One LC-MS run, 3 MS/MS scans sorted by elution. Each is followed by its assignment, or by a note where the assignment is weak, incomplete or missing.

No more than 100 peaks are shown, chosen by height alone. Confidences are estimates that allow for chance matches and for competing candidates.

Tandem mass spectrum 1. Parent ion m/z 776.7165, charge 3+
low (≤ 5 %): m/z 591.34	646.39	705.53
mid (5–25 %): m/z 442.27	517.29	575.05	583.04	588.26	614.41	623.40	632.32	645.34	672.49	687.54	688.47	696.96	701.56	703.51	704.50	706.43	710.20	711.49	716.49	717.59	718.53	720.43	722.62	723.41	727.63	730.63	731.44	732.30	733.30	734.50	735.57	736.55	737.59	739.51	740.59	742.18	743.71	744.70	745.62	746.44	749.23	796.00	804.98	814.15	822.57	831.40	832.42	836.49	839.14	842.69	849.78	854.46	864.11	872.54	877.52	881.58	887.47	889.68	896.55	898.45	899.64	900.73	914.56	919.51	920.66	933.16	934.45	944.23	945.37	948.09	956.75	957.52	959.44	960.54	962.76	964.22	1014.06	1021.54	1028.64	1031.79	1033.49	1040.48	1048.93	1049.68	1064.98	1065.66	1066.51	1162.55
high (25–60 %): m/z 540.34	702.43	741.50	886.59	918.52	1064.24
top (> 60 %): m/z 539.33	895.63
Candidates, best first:
- M(ox)TPTKPM(diox)VVETFSEYPPLGR (fairly high, 85%)
- something else (very low, 15%)
Annotated peaks:
- 442.27: y4
- 539.33: y5
- 540.34: y5 13C
- 623.40: b11-H2O^2+
- 632.32: b11^2+
- 672.49: b6
- 696.96: b12-H2O^2+
- 702.43: y6
- 703.51: y6 13C
- 740.59: b13-H2O^2+
- 804.98: b14-H2O^2+
- 814.15: b14^2+
- 831.40: y7
- 832.42: y7 13C
- 877.52: y15^2+
- 886.59: b15-H2O^2+
- 895.63: b15^2+
- 918.52: y8
- 919.51: y8 13C
- 934.45: b8
- 1033.49: b9
- 1048.93: b18^2+
- 1065.66: y9
- 1162.55: b10

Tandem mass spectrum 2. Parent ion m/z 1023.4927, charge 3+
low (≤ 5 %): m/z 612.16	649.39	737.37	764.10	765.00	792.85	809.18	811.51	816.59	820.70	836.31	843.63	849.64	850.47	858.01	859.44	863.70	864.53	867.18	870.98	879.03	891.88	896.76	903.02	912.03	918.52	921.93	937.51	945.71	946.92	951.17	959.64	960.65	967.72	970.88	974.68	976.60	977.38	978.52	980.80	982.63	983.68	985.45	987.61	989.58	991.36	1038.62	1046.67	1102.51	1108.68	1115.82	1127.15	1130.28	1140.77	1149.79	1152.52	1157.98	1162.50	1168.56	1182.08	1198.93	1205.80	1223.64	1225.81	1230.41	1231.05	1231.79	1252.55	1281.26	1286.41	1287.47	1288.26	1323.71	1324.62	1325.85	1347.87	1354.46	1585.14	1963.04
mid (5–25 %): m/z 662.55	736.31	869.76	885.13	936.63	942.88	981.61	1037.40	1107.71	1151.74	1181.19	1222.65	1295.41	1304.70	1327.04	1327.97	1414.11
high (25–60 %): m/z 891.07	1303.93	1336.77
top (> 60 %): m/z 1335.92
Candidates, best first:
- ELGVPIVM(ox)HDYLTGGFTANTSLSHYC(pam)R (medium, 70%)
- something else (very low, 30%)
Annotated peaks:
- 649.39: y4
- 736.31: y5
- 737.37: y5 13C
- 843.63: y15^2+
- 849.64: y6
- 850.47: y6 13C
- 885.13: y23-H2O^3+
- 891.07: y23^3+
- 936.63: y7
- 937.51: y7 13C
- 981.61: y17^2+
- 1151.74: y9
- 1181.19: y20^2+
- 1222.65: y10
- 1223.64: y10 13C
- 1323.71: y11
- 1324.62: y11 13C
- 1327.04: y23-H2O^2+
- 1335.92: y23^2+

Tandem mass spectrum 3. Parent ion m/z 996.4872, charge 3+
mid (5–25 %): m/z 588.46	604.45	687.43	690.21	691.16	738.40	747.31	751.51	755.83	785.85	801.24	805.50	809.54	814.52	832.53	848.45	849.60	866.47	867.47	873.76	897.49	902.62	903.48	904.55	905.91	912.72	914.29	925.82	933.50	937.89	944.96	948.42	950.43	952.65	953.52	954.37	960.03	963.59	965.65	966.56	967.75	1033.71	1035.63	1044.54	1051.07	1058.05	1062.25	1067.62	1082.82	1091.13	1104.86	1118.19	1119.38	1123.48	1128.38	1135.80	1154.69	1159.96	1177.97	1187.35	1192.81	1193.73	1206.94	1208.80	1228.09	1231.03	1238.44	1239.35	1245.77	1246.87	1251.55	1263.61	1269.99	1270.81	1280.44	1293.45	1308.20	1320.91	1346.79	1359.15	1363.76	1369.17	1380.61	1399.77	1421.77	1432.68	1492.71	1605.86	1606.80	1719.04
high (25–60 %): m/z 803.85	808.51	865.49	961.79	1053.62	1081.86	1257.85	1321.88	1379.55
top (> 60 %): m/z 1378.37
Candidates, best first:
- NM(ox)ITGTSQADC(pam)AVLIIDSTTGGFEAGISK (medium, 70%)
- something else (very low, 30%)
Annotated peaks:
- 604.45: y6
- 751.51: y7
- 808.51: y8
- 809.54: y8 13C
- 848.45: y9-NH3
- 849.60: b8
- 865.49: y9
- 966.56: y10
- 967.75: y10 13C
- 1035.63: b10
- 1062.25: b20^2+
- 1067.62: y11
- 1154.69: y12
- 1177.97: y23^2+
- 1192.81: b23^2+
- 1228.09: y24^2+
- 1280.44: b12
- 1363.76: y27^2+
- 1492.71: b14
- 1605.86: b15
- 1719.04: b16

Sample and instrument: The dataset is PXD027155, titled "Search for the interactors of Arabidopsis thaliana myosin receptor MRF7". Origin (species): Arabidopsis thaliana. Sample conditions: strain: Col-0; material: whole seedlings; genotype: overexpression of GFP-MRF7; treatment: GFP-Trap pull-down; time: 2 weeks; medium: half-strength MS agar; extract: GFP-Trap co-immunoprecipitate, in-gel trypsin digest. Digestion protease: trypsin. Setup: LTQ Orbitrap Velos, CID. Low-resolution MS/MS; allow 0.5 m/z on fragment masses.